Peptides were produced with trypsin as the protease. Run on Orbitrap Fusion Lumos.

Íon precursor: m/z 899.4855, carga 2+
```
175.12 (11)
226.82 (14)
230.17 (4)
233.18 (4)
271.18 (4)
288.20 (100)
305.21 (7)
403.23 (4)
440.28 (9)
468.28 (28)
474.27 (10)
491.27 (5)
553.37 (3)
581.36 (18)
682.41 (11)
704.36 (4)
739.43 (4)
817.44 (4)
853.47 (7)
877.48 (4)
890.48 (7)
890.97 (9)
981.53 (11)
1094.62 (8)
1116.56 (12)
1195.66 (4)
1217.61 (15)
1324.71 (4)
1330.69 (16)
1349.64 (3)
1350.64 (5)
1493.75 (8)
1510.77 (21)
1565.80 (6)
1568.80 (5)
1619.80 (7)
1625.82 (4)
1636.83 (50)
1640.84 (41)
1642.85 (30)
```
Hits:
#1 (tmtpro)-YLTGNQLTEADIR | firm
Modified residues: a TMTpro tag on the N-terminus
Precursor mass error: -1.6 ppm
Explained intensity: 65%
Bonds covered: 12 of 12
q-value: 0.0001
Order taken from the database: none
Peak identities:
* 175.12 = y1
* 271.18 = y2-NH3
* 288.20 = y2
* 305.21 = cleaved tag
* 403.23 = y3
* 440.28 = a1
* 468.28 = b1
* 474.27 = y4
* 553.37 = a2
* 581.36 = b2
* 682.41 = b3
* 704.36 = y6
* 739.43 = b4
* 817.44 = y7
* 853.47 = b5
* 890.48 = precursor-H2O^2
* 890.97 = precursor-NH3^2
* 981.53 = b6
* 1094.62 = b7
* 1116.56 = y10
* 1195.66 = b8
* 1217.61 = y11
* 1324.71 = b9
* 1330.69 = y12
* 1493.75 = b11-NH3
* 1510.77 = b11